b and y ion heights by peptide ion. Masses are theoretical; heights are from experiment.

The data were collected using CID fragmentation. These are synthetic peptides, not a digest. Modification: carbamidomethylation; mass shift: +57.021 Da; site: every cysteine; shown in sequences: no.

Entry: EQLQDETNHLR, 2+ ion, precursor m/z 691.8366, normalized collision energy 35
258.108 / 14 "b2" | 288.203 / 25 "y2" | 371.193 / 8 "b3" | 385.201 / 1 "y6 2+" | 425.262 / 28 "y3" | 442.715 / 2 "y7 2+" |
506.744 / 9 "y8 2+" | 539.305 / 33 "y4" | 548.239 / 1 "b9 2+" | 563.286 / 46 "y9 2+" | 604.781 / 1 "b10 2+" | 614.278 / 6 "b5" |
627.315 / 17 "y10 2+" | 640.353 / 48 "y5" | 743.321 / 3 "b6" | 769.395 / 59 "y6" | 844.368 / 2 "b7" | 884.422 / 100 "y7" |
958.411 / 2 "b8" | 1012.481 / 54 "y8" | 1095.470 / 13 "b9" | 1125.565 / 37 "y9" | 1208.554 / 13 "b10" | 1253.623 / 1 "y10"

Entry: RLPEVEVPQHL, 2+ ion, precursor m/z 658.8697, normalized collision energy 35
269.161 / 20 "y2" | 270.192 / 4 "b2" | 297.174 / 1 "y5 2+" | 298.182 / 1 "b5 2+" | 367.245 / 1 "b3" | 397.219 / 2 "y3" |
411.229 / 1 "y7 2+" | 412.237 / 1 "b7 2+" | 460.764 / 1 "b8 2+" | 475.751 / 1 "y8 2+" | 494.272 / 46 "y4" | 496.288 / 7 "b4" |
524.277 / 1 "y9 2+" | 524.793 / 1 "b9 2+" | 580.819 / 2 "y10 2+" | 593.322 / 66 "b10 2+" | 593.341 / 66 "y5" | 595.356 / 8 "b5" |
722.383 / 2 "y6" | 724.399 / 32 "b6" | 821.452 / 4 "y7" | 823.467 / 100 "b7" | 920.520 / 4 "b8" | 950.494 / 1 "y8" |
1047.547 / 4 "y9" | 1048.579 / 63 "b9" | 1160.631 / 1 "y10" | 1185.637 / 1 "b10"

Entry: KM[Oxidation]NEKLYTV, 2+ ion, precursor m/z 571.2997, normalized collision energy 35
219.134 / 30 "y2" | 276.138 / 9 "b2" | 312.192 / 1 "y5 2+" | 324.163 / 2 "b5 2+" | 380.705 / 1 "b6 2+" | 382.197 / 11 "y3" |
390.181 / 3 "b3" | 433.735 / 1 "y7 2+" | 462.236 / 52 "b7 2+" | 495.281 / 28 "y4" | 507.252 / 11 "y8 2+" | 512.760 / 100 "b8 2+" |
519.223 / 17 "b4" | 623.376 / 12 "y5" | 647.318 / 19 "b5" | 752.419 / 9 "y6" | 760.402 / 21 "b6" | 866.462 / 22 "y7" |
923.466 / 46 "b7" | 1013.497 / 43 "y8" | 1024.513 / 1 "b8"

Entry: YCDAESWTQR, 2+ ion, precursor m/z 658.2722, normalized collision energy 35
303.178 / 7 "y2" | 324.101 / 30 "b2" | 339.172 / 1 "y5 2+" | 404.225 / 31 "y3" | 439.128 / 22 "b3" | 439.212 / 22 "y7 2+" |
496.725 / 1 "y8 2+" | 510.165 / 12 "b4" | 576.741 / 19 "y9 2+" | 590.305 / 26 "y4" | 639.208 / 25 "b5" | 677.337 / 68 "y5" |
726.240 / 6 "b6" | 806.379 / 40 "y6" | 877.416 / 28 "y7" | 912.319 / 9 "b7" | 992.443 / 100 "y8" | 1013.367 / 2 "b8" |
1141.426 / 3 "b9" | 1152.474 / 3 "y9"

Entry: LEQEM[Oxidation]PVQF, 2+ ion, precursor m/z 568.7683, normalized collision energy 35
166.086 / 4 "y1" | 243.134 / 1 "b2" | 294.145 / 12 "y2" | 371.193 / 2 "b3" | 393.213 / 1 "y3" | 490.266 / 100 "y4" |
500.235 / 4 "b4" | 637.301 / 5 "y5" | 647.271 / 92 "b5" | 744.323 / 1 "b6" | 766.344 / 1 "y6" | 843.392 / 25 "b7" |
894.403 / 1 "y7" | 971.450 / 18 "b8"

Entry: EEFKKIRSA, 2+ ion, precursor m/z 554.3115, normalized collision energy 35
177.087 / 1 "y2" | 259.092 / 8 "b2" | 287.687 / 1 "y5 2+" | 333.188 / 23 "y3" | 351.735 / 9 "y6 2+" | 388.221 / 5 "b6 2+" |
406.161 / 6 "b3" | 425.269 / 100 "y7 2+" | 446.272 / 47 "y4" | 466.272 / 18 "b7 2+" | 489.790 / 35 "y8 2+" | 509.788 / 25 "b8 2+" |
534.256 / 4 "b4" | 574.367 / 73 "y5" | 662.351 / 6 "b5" | 702.462 / 19 "y6" | 775.435 / 3 "b6" | 849.531 / 9 "y7" |
931.536 / 1 "b7"

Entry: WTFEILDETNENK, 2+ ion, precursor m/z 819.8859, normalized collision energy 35
261.156 / 4 "y2" | 288.134 / 6 "b2" | 390.198 / 7 "y3" | 425.183 / 1 "y7 2+" | 435.203 / 2 "b3" | 481.725 / 1 "y8 2+" |
504.241 / 19 "y4" | 538.267 / 1 "y9 2+" | 564.245 / 25 "b4" | 602.788 / 1 "y10 2+" | 605.289 / 24 "y5" | 676.322 / 9 "y11 2+" |
677.329 / 29 "b5" | 726.846 / 3 "y12 2+" | 734.332 / 26 "y6" | 790.413 / 34 "b6" | 849.358 / 85 "y7" | 905.440 / 19 "b7" |
962.443 / 100 "y8" | 1034.483 / 13 "b8" | 1075.527 / 42 "y9" | 1135.531 / 11 "b9" | 1204.569 / 19 "y10" | 1249.573 / 4 "b10" |
1351.638 / 36 "y11" | 1378.616 / 10 "b11" | 1452.685 / 4 "y12" | 1492.659 / 7 "b12"

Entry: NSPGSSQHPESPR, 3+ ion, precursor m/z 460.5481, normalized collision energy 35
175.119 / 1 "y1" | 202.082 / 8 "b2" | 272.172 / 1 "y2" | 293.153 / 2 "y5 2+" | 299.135 / 1 "b3" | 356.156 / 1 "b4" |
359.204 / 1 "y3" | 361.683 / 1 "y6 2+" | 398.173 / 1 "b8 2+" | 443.188 / 3 "b5" | 469.228 / 3 "y8 2+" | 511.220 / 1 "b10 2+" |
512.744 / 3 "y9 2+" | 530.221 / 1 "b6" | 541.255 / 7 "y10 2+" | 585.299 / 1 "y5" | 589.781 / 100 "y11 2+" | 633.297 / 1 "y12 2+" |
658.279 / 1 "b7" | 722.358 / 1 "y6" | 795.338 / 1 "b8"

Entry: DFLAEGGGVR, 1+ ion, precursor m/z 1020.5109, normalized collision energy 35
331.209 / 1 "y3" | 376.187 / 1 "b3" | 388.230 / 1 "y4" | 445.252 / 18 "y5" | 447.224 / 1 "b4" | 574.294 / 1 "y6" |
576.266 / 1 "b5" | 633.288 / 1 "b6" | 645.331 / 2 "y7" | 690.309 / 1 "b7" | 747.331 / 2 "b8" | 758.416 / 4 "y8" |
846.399 / 1 "b9" | 905.484 / 100 "y9"

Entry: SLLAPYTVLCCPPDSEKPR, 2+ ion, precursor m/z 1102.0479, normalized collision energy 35
314.207 / 3 "b3" | 385.245 / 1 "b4" | 400.267 / 3 "y3" | 482.297 / 1 "b5" | 529.309 / 1 "y4" | 543.256 / 1 "y9 2+" |
616.341 / 22 "y5" | 623.271 / 2 "y10 2+" | 645.361 / 5 "b6" | 729.347 / 2 "y12 2+" | 731.368 / 6 "y6" | 746.408 / 12 "b7" |
779.871 / 6 "y13 2+" | 828.421 / 10 "y7" | 845.477 / 4 "b8" | 861.403 / 5 "y14 2+" | 909.929 / 100 "y15 2+" | 925.474 / 73 "y8" |
945.448 / 36 "y16 2+" | 958.561 / 7 "b9" | 966.466 / 8 "b17 2+" | 1001.990 / 20 "y17 2+" | 1058.532 / 19 "y18 2+" | 1085.504 / 42 "y9" |
1118.591 / 4 "b10" | 1245.535 / 45 "y10" | 1278.622 / 9 "b11" | 1358.619 / 60 "y11" | 1375.675 / 2 "b12" | 1457.688 / 26 "y12" |
1472.728 / 2 "b13" | 1558.735 / 15 "y13" | 1587.755 / 8 "b14" | 1674.787 / 3 "b15" | 1721.799 / 4 "y14" | 1803.829 / 3 "b16" |
1818.851 / 48 "y15" | 1889.888 / 6 "y16" | 1931.924 / 5 "b17"

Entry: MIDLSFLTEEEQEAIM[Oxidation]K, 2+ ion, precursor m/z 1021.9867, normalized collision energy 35
294.148 / 7 "y2" | 360.159 / 10 "b3" | 407.232 / 20 "y3" | 473.243 / 6 "b4" | 478.269 / 25 "y4" | 497.232 / 1 "y8 2+" |
560.275 / 8 "b5" | 607.312 / 20 "y5" | 612.277 / 1 "y10 2+" | 668.819 / 2 "y11 2+" | 707.343 / 21 "b6" | 735.371 / 23 "y6" |
742.353 / 12 "y12 2+" | 785.869 / 2 "y13 2+" | 820.427 / 25 "b7" | 842.411 / 5 "y14 2+" | 864.413 / 25 "y7" | 899.924 / 6 "y15 2+" |
921.475 / 21 "b8" | 956.466 / 3 "y16 2+" | 993.456 / 63 "y8" | 1050.518 / 9 "b9" | 1122.498 / 52 "y9" | 1179.560 / 15 "b10" |
1223.546 / 100 "y10" | 1308.603 / 16 "b11" | 1336.630 / 49 "y11" | 1436.661 / 10 "b12" | 1483.698 / 27 "y12" | 1565.704 / 19 "b13" |
1570.730 / 14 "y13" | 1636.741 / 20 "b14" | 1683.815 / 2 "y14" | 1749.825 / 15 "b15" | 1798.842 / 2 "y15" | 1896.861 / 6 "b16" |
1911.926 / 1 "y16"

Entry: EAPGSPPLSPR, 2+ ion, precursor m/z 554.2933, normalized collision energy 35
175.119 / 1 "y1" | 201.087 / 1 "b2" | 272.172 / 6 "y2" | 285.174 / 1 "y5 2+" | 298.140 / 1 "b3" | 333.700 / 28 "y6 2+" |
355.161 / 1 "b4" | 359.204 / 13 "y3" | 377.216 / 1 "y7 2+" | 405.727 / 1 "y8 2+" | 442.193 / 14 "b5" | 472.288 / 1 "y4" |
489.772 / 2 "y10 2+" | 539.246 / 1 "b6" | 569.341 / 6 "y5" | 636.299 / 1 "b7" | 666.393 / 100 "y6" | 749.383 / 2 "b8" |
753.425 / 4 "y7" | 810.447 / 4 "y8" | 836.415 / 2 "b9" | 907.500 / 7 "y9" | 933.468 / 1 "b10" | 978.537 / 1 "y10"

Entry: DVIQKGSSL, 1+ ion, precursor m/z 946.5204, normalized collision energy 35
306.166 / 1 "y3" | 328.187 / 15 "b3" | 363.187 / 1 "y4" | 456.245 / 26 "b4" | 491.282 / 79 "y5" | 584.340 / 20 "b5" |
619.341 / 35 "y6" | 641.362 / 41 "b6" | 728.394 / 60 "b7" | 732.425 / 39 "y7" | 815.426 / 100 "b8" | 831.493 / 32 "y8"